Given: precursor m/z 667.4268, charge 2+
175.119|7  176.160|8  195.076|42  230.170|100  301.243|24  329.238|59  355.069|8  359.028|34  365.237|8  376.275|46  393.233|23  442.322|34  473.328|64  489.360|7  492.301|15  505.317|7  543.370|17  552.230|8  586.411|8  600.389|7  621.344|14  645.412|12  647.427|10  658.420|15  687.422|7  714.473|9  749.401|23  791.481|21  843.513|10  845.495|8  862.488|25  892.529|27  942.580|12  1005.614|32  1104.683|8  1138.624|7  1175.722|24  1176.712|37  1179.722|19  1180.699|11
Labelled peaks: 230.170 is whole tag, 301.243 is a1, 329.238 is b1, 376.275 is y1, 442.322 is b2, 489.360 is y2, 543.370 is b3, 600.389 is b4, 647.427 is y4, 658.420 is p-H2O++, 687.422 is b5, 791.481 is y6, 845.495 is b7, 892.529 is y7, 1005.614 is y8
Top candidate: [+229.1629]-VLTGSGTIK[+229.1629] (prob. 0.99)
PTMs: a TMT 6/10/11-plex tag on the N-terminus and a TMT 6/10/11-plex tag on K9; Precursor mass error: +0.6 ppm; Bond coverage: 7 of 8; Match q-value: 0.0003; Protein: Alpha-hydroxy-acid oxidizing protein (DQK91_06525, A0A6P1ZI89); Residues: 322-330; Measured neutral mass: 1332.839 Da; Order taken from the database: G6-T7

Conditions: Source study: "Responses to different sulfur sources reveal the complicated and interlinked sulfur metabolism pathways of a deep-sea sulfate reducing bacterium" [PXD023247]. In terms of species, the sample is from Oceanidesulfovibrio marinus. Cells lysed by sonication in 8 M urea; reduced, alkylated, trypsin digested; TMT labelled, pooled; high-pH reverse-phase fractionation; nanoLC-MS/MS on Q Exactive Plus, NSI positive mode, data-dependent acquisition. Conditions of this sample: run type: fraction series; strain: CS1; material: cells. Digestion: trypsin. For these measurements the instrument was Q Exactive Plus and fragmentation was done by HCD.